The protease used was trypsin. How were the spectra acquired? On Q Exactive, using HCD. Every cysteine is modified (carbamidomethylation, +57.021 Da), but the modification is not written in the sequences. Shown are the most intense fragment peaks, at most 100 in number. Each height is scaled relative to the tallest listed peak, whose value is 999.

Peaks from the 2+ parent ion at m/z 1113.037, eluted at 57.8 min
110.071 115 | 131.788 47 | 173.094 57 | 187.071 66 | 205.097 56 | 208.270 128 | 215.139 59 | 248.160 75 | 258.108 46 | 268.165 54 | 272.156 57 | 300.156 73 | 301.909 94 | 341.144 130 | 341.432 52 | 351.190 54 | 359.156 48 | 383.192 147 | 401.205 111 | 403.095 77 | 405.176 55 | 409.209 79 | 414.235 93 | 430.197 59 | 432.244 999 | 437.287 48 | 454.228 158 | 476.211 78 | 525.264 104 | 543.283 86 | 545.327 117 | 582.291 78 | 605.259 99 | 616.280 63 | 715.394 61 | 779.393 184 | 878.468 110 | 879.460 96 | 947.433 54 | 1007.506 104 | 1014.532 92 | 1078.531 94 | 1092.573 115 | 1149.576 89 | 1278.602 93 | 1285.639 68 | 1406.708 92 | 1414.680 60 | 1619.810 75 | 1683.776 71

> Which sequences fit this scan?
DALTAAGFEAEAAEVSM[+15.9949]IPSTK
P(correct): 99%

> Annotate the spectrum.
- 432.244: y4
- 779.393: y7
- 454.228: b5-H2O
- 383.192: b4-H2O
- 545.327: y5
- 401.205: b4
- 878.468: y8
- 525.264: b6-H2O
- 1007.506: y9
- 1078.531: y10
- 414.235: y4-H2O
- 1278.602: y12
- 1149.576: y11
- 543.283: b6
- 582.291: b7-H2O
- 248.160: y2
- 300.156: b3
- 187.071: b2
- 715.394: y7-CH4SO
- 215.139: internal-LT
- 272.156: a3
- 205.097: internal-GF
- 405.176: internal-AGFE
- 947.433: b10